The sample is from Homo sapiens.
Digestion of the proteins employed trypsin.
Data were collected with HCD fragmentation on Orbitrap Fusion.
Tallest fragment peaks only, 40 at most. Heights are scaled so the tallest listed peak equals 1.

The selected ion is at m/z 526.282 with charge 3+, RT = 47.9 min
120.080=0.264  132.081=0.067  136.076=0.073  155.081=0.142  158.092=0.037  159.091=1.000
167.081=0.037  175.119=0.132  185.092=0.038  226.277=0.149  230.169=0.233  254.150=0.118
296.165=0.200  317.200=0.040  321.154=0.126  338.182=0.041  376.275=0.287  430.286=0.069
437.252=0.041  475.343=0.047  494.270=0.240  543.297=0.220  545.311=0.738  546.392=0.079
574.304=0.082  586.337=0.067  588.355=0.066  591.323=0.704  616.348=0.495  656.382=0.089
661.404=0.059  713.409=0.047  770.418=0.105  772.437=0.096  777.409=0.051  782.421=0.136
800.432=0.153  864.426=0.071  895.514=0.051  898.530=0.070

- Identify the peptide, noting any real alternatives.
  [+229.1629]-SLDAPSWPGVYR, probability 99%

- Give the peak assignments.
  159.09: Imm-W | 545.31: b3 | 591.32: y5 | 616.35: b4 | 494.27: y4 | 230.17: whole tag | 296.17: y5 2+ | 800.43: b6 | 155.08: int(PG) | 782.42: b6-H2O | 175.12: y1 | 321.15: y2-NH3 | 254.15: int(PGV) | 772.44: a6 | 574.30: y5-NH3 | 136.08: Imm-Y | 864.43: y7 | 430.29: b2 | 588.36: a4 | 777.41: y6 | 713.41: b5 | 338.18: y2 | 437.25: y3 | 317.20: b1 | 185.09: int(PS) | 158.09: y1-NH3 | 167.08: int(PS-H2O)

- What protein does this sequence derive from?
  Nucleoporin NUP188 (NUP188, Q5SRE5), residues 1387 to 1398.

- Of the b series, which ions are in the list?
  b1, b2, b3, b4, b5 and b6.

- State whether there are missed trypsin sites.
  No missed cleavages.

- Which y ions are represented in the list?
  y1, y2, y3, y4, y5, y6 and y7.